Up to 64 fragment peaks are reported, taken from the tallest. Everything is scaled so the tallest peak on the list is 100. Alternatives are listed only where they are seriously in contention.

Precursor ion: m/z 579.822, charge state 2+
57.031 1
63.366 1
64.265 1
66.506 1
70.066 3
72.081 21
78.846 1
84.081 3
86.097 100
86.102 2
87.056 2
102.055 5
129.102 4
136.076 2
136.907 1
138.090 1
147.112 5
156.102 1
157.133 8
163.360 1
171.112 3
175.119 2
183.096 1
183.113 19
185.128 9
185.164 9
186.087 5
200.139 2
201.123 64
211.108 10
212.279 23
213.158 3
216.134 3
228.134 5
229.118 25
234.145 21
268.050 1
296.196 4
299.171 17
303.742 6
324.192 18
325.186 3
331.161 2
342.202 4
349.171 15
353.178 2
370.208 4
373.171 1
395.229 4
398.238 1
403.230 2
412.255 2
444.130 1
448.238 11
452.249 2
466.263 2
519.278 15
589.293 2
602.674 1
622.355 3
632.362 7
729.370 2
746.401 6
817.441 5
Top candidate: EVLANLAVDSK
Match confidence: near certain, 99%
Modifications: none
Formula: C50H87N13O18
Calculated mass: 1157.6292 Da
Matched intensity: 83%
Protein: Large ribosomal subunit protein uL4 (rplD, A0A3F3H028)
Taxon: Fructobacillus tropaeoli
Peak labels:
57.031 1 n/a
63.366 1 n/a
64.265 1 n/a
66.506 1 n/a
70.066 3 n/a
72.081 21 Imm-V
78.846 1 n/a
84.081 3 Imm-K-NH3
86.097 100 Imm-L/I
86.102 2 n/a
87.056 2 Imm-N
102.055 5 a(1)
129.102 4 y(1)-H2O
136.076 2 n/a
136.907 1 n/a
138.090 1 n/a
147.112 5 y(1)
156.102 1 n/a
157.133 8 internal-LA-CO
163.360 1 n/a
171.112 3 internal-AV
175.119 2 n/a
183.096 1 n/a
183.113 19 n/a
185.128 9 internal-LA
185.164 9 internal-VL-CO
186.087 5 internal-AN
200.139 2 internal-NL-CO
201.123 64 a(2)
211.108 10 b(2)-H2O
212.279 23 n/a
213.158 3 internal-VL
216.134 3 y(2)-H2O
228.134 5 internal-NL
229.118 25 b(2)
234.145 21 y(2)
268.050 1 n/a
296.196 4 n/a
299.171 17 internal-LAN
303.742 6 n/a
324.192 18 b(3)-H2O
325.186 3 n/a
331.161 2 y(3)-H2O
342.202 4 b(3)
349.171 15 y(3)
353.178 2 n/a
370.208 4 internal-ANLA
373.171 1 internal-AVDS
395.229 4 b(4)-H2O
398.238 1 internal-VLAN
403.230 2 n/a
412.255 2 internal-LANL
444.130 1 n/a
448.238 11 y(4)
452.249 2 n/a
466.263 2 n/a
519.278 15 y(5)
589.293 2 n/a
602.674 1 n/a
622.355 3 b(6)-H2O
632.362 7 y(6)
729.370 2 y(7)-NH3
746.401 6 y(7)
817.441 5 y(8)

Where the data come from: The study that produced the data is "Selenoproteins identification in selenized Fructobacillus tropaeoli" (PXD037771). Sampled organism(s): Fructobacillus tropaeoli. Cell-free extract separated by SEC (Superdex 200) with ICP-MS detection of Se; main peak collected, reduced (DTT), alkylated (iodoacetamide), trypsin digested on filter; nanoLC C18 90 min gradient, Q Exactive HF MS/MS. Recorded for this sample: strain: CRL 2034; material: cell-free extract; medium: MRSf; time: 24 h growth; extract: size-exclusion chromatography selenium peak fraction, trypsin digest. Digest: trypsin. The fragmentation method was HCD, and the measurements were made on Q Exactive HF.